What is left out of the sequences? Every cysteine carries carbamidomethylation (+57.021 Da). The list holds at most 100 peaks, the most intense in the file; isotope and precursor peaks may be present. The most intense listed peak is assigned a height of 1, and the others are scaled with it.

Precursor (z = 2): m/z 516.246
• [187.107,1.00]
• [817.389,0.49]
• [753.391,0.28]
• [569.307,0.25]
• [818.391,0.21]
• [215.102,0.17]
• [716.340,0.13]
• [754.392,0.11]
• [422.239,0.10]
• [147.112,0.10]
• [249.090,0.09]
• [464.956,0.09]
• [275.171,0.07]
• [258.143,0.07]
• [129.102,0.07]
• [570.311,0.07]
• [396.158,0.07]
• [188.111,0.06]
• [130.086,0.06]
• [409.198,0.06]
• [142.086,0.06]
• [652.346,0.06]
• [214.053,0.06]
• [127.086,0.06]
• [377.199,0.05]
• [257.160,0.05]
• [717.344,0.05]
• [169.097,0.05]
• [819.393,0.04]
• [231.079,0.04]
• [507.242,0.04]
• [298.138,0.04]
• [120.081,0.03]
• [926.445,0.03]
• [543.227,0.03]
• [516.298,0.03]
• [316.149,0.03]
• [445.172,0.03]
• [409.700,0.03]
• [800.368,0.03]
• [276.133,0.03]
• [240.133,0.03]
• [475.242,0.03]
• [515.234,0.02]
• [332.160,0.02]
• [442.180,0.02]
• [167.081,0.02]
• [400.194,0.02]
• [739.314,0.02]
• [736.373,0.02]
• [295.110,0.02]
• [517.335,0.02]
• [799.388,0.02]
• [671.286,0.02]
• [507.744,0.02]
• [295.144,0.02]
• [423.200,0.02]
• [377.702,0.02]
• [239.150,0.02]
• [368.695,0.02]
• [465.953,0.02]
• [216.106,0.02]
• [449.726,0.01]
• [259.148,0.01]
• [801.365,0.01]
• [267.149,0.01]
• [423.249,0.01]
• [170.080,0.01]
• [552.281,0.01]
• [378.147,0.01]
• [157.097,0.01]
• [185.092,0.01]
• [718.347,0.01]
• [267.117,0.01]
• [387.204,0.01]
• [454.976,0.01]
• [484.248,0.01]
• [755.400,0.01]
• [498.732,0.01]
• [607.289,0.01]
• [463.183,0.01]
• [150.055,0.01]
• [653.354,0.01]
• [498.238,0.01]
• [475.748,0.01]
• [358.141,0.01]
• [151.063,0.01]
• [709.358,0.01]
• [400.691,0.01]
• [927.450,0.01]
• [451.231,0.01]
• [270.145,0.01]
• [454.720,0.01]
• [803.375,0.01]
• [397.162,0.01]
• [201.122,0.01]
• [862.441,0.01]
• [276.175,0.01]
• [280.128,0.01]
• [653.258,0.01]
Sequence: DVTM(+15.99)FFQK
P(correct): 0.99
Modified residues: oxidation on M4
Formula: C47H70N10O14S
Monoisotopic mass: 1030.4794 Da
Explained intensity: 85%
Bonds covered: 6 of 7
From protein: UL16-binding protein 1 (ULBP1, Q9BZM6)
Location: 177-184
Species: Homo sapiens
Neutral mass: 1030.477 Da
Matched peaks: 147.112 y1 +K, 275.171 y2 +Q, 422.239 y3 +F, 569.307 y4 +F, 716.340 y5 +M(+15.99), 817.389 y6 +T, 409.198 y6(2+), 215.102 b2 +DV, 316.149 b3 +T, 463.183 b4 +M(+15.99), 129.102 y1-H2O, 130.086 y1-NH3, 257.160 y2-H2O, 258.143 y2-NH3, 552.281 y4-NH3, 652.346 y5-CH4SO, 753.391 y6-CH4SO, 800.368 y6-NH3, 377.199 y6-CH4SO(2+), 400.194 y6-H2O(2+), 449.726 y7-H2O(2+), 298.138 b3-H2O, 445.172 b4-H2O, 739.314 b6-H2O, 187.107 a2, 484.248 parent-CH4SO(2+), 507.242 parent-H2O(2+), 201.122 VT internal, 231.079 TM(+15.99)-H2O internal, 249.090 TM(+15.99) internal, 267.117 M(+15.99)F-CO internal, 267.149 FF-CO internal, 276.133 FQ internal, 295.110 M(+15.99)F internal, 295.144 FF internal, 378.147 TM(+15.99)F-H2O internal, 396.158 TM(+15.99)F internal, 423.200 FFQ internal, 442.180 M(+15.99)FF internal, 543.227 TM(+15.99)FF internal, 120.081 Imm-F, 188.111 a2 isotope, 216.106 b2 isotope, 259.148 y2-NH3 isotope, 276.175 y2 isotope, 377.702 y6-CH4SO(2+) isotope, 397.162 TM(+15.99)F internal isotope, 400.691 y6-H2O(2+) isotope, 409.700 y6(2+) isotope, 507.744 parent-H2O(2+) isotope, 570.311 y4 isotope, 653.354 y5-CH4SO isotope, 717.344 y5 isotope, 718.347 y5 2nd isotope, 754.392 y6-CH4SO isotope, 755.400 y6-CH4SO 2nd isotope, 801.365 y6-NH3 isotope, 818.391 y6 isotope, 819.393 y6 2nd isotope

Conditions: Origin (species): Homo sapiens. Enzyme used for proteolysis: trypsin. Fragmentation | HCD.